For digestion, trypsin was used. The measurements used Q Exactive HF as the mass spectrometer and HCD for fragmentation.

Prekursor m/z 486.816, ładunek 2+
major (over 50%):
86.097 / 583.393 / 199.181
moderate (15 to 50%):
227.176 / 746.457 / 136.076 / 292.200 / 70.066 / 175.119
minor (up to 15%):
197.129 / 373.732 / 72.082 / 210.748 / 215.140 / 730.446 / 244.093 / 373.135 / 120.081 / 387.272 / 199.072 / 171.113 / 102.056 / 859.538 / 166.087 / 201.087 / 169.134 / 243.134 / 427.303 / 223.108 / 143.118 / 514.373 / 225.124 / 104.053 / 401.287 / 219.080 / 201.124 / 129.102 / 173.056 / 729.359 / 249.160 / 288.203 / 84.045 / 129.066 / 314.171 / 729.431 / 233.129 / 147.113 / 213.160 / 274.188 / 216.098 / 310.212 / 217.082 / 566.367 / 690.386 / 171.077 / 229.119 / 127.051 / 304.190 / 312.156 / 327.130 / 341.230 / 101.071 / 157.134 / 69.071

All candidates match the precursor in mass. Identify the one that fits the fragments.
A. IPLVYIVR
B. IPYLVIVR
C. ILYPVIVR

ILYPVIVR, option C.

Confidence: secure
Fragment assignments: 86.097 is imm L/I | 583.393 is y5 | 199.181 is a2 | 227.176 is b2 | 746.457 is y6 | 136.076 is imm Y | 292.200 is y5++ | 70.066 is imm P | 175.119 is y1 | 197.129 is internal PV | 373.732 is y6++ | 72.082 is imm V | 387.272 is y3 | 859.538 is y7 | 169.134 is internal PV-CO | 729.431 is y6-NH3 | 213.160 is internal VI | 274.188 is y2 | 310.212 is internal PVI | 566.367 is y5-NH3